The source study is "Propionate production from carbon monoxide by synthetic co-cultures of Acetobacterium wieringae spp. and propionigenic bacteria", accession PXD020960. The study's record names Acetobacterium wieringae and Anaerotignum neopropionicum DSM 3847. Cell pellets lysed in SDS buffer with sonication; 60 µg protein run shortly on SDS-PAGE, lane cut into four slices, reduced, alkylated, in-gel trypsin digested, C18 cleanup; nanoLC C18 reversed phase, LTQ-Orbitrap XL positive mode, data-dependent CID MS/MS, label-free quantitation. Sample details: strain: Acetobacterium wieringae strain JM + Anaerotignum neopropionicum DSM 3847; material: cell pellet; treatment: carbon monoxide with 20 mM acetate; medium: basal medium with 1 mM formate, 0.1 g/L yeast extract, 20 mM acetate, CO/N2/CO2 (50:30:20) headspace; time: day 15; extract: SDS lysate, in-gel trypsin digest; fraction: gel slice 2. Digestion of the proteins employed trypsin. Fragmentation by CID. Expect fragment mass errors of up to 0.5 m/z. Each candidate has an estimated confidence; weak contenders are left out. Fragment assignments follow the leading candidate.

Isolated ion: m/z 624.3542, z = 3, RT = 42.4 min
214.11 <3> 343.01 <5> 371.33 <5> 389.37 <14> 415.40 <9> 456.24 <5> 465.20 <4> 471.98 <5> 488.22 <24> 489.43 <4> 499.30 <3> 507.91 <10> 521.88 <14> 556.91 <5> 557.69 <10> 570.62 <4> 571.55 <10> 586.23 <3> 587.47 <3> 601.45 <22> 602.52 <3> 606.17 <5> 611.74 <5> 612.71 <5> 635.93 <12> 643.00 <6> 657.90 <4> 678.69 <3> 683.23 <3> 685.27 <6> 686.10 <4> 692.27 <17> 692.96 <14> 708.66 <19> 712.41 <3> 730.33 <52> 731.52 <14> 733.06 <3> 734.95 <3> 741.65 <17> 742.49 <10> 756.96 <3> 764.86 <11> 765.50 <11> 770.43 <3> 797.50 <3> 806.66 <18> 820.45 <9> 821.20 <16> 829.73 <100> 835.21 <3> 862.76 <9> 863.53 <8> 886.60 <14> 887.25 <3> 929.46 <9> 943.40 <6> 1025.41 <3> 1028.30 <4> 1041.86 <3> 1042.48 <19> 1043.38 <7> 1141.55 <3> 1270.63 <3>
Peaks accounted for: 214.11 b2+; 371.33 y3-H2O+; 389.37 y3+; 415.40 y7++; 456.24 b4+; 465.20 b8++; 471.98 y8++; 488.22 y4+; 521.88 b9++; 571.55 b10++; 601.45 y5+; 602.52 y5+ isotope; 635.93 b11++; 657.90 y11++; 685.27 b6+; 692.27 b12++; 708.66 y12++; 712.41 y6-H2O+; 730.33 y6+; 731.52 y6+ isotope; 764.86 y13++; 806.66 b14++; 820.45 y14-H2O++; 829.73 y14++ or y7+; 862.76 b15++; 886.60 y15++; 929.46 b8+; 1042.48 b9+; 1043.38 b9+ isotope; 1141.55 b10+; 1270.63 b11+
Possible sequences:
1. VNEITKEDIVELVEIK (very strong, 99%)
Formula: C83H143N19O29
Mass error: +5.8 ppm
Intensity explained: 70%
Cleavages seen: 14 of 15
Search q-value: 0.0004
Protein: Acetate CoA-transferase YdiF (ydiF, A0A136WE04)
Location: 144-159
Protein's organism: Anaerotignum neopropionicum
Precursor neutral mass: 1870.041 Da